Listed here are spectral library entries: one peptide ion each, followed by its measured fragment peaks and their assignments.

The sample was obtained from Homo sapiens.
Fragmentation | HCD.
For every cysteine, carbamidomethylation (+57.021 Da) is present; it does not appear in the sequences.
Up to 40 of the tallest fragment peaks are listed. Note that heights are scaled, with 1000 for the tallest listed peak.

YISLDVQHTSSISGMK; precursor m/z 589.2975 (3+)
1) 110.072:64 imm. H
2) 119.049:53
3) 129.102:65 y1-H2O
4) 130.086:63 y1-NH3
5) 136.076:1000 imm. Y
6) 147.113:90 y1
7) 173.128:248 internal IS-CO
8) 187.108:73
9) 201.123:120 internal IS
10) 249.159:948 a2
11) 277.155:87 b2
12) 278.154:70 y2
13) 316.150:340 internal SLD
14) 335.174:51 y3
15) 387.224:64
16) 415.217:74 internal SLDV
17) 422.205:137 y4
18) 465.729:56
19) 471.230:62
20) 474.235:67 y9++
21) 520.749:65 b9-NH3++
22) 529.261:60 b9++
23) 529.752:99 y10-NH3++
24) 586.257:382
25) 636.310:52 y12-H2O++
26) 636.803:56 y12-NH3++
27) 645.308:127 y12++
28) 701.852:65 y13++
29) 709.353:163 y7
30) 736.363:80 b14-NH3++
31) 736.863:102 y14-NH3++
32) 745.368:336 y14++
33) 749.318:288
34) 801.914:54 y15++
35) 810.403:208 y8
36) 929.451:74 y9-H2O
37) 947.460:241 y9
38) 1058.482:76 y10-NH3
39) 1059.498:48
40) 1075.528:90 y10
Reliability: 0.99

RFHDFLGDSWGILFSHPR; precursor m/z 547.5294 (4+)
1) 110.072:156 imm. H
2) 120.081:710 imm. F
3) 130.065:563
4) 159.092:509 imm. W
5) 175.119:137 y1
6) 187.145:92
7) 221.122:100 b3++
8) 233.165:88
9) 242.643:108
10) 255.146:90 y2-NH3
11) 272.172:451 y2
12) 278.635:761 b4++
13) 322.170:93 y5++
14) 338.171:243
15) 352.169:282 b5++
16) 378.711:109 y6++
17) 409.232:185 y3
18) 441.236:160 b3
19) 494.736:278 b8++
20) 496.263:578 y4
21) 538.251:160 b9++
22) 556.263:641 b4
23) 595.272:134
24) 608.290:80
25) 617.292:85
26) 627.863:141
27) 643.331:1000 y5
28) 650.797:586 b11-H2O++
29) 659.802:247 b11++
30) 684.403:166
31) 703.332:345 b5
32) 756.414:999 y6
33) 816.414:110 b6
34) 869.499:148 y7
35) 926.521:459 y8
36) 988.465:167 b8
37) 1057.486:96 b9-H2O
38) 1075.499:124 b9
39) 1189.536:187
40) 1318.599:224 b11
Reliability: 0.99